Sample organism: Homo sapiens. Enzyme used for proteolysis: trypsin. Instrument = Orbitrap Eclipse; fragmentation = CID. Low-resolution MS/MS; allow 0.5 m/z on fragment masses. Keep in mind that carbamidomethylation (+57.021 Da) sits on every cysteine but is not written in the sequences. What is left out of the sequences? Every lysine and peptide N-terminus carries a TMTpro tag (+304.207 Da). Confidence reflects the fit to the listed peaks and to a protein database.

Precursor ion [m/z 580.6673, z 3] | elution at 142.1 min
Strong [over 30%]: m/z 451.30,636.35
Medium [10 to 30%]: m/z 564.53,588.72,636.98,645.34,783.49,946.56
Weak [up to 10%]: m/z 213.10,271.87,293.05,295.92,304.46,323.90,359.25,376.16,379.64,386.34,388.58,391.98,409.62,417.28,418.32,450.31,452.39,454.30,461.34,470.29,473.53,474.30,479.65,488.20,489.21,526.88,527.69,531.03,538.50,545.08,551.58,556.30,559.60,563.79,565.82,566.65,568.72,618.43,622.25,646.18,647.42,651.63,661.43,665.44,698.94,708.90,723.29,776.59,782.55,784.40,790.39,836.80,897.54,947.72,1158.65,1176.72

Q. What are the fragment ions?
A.
  418.32 b1
  451.30 y1
  452.39 y1 iso1
  470.29 y5-H2O(2+)
  538.50 b6(2+)
  564.53 y2
  588.72 b7(2+)
  636.35 b3
  645.34 b8(2+)
  665.44 y3
  783.49 b4
  784.40 b4 iso1
  946.56 b5
  947.72 b5 iso1
  1158.65 b7-H2O

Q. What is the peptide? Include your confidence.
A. LSMFYETLK (prob. 99%)

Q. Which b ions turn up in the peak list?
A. b1, b3, b4, b5, b6, b7 and b8.

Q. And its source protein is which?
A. InaD-like protein (PATJ, Q8NI35), residues 35 to 43.